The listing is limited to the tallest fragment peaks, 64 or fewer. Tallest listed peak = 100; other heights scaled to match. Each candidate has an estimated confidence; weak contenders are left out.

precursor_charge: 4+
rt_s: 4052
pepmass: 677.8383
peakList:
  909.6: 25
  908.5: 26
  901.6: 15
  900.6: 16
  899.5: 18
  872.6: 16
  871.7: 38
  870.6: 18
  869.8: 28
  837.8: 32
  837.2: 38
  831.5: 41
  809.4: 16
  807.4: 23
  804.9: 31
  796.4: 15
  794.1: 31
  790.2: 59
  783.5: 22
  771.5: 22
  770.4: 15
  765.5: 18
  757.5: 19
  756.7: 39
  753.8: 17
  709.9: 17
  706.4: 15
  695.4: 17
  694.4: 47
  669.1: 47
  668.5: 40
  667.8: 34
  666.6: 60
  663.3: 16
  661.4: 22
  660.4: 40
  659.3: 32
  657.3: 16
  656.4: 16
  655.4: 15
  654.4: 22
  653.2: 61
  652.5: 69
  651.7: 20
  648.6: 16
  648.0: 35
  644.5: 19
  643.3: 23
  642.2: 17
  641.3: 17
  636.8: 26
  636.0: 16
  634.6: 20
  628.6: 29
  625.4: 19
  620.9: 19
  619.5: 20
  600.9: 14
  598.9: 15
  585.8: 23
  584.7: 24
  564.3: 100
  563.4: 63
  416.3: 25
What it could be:
  TPELNLDQFHDKTPYTIMFGPDK picked at isotope +1 (90%)
Intensity explained: 20% | Bond coverage: 8 of 22 | Order not fixed by the main ion series: T1-P2, E3-L6, Q8-T13, P14-Y15, T16-I17, G20-K23
Assignments:
* 563.4 = y5
* 694.4 = y6
* 668.5 = b6
* 756.7 = y19^3 or y13^2
* 837.2 = y21^3
* 908.5 = y8
* 416.3 = y4
* 783.5 = b7
* 765.5 = b7-H2O
* 695.4 = y6 isotope
* 770.4 = b13^2

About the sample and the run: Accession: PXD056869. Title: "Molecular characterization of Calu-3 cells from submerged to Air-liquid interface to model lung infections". Material from Homo sapiens was analysed. Recorded for this sample: strain: Calu-3; material: lung epithelial cells. The digestion used trypsin. Acquisition: CID on LTQ Orbitrap Velos. Expect fragment mass errors of up to 0.5 m/z.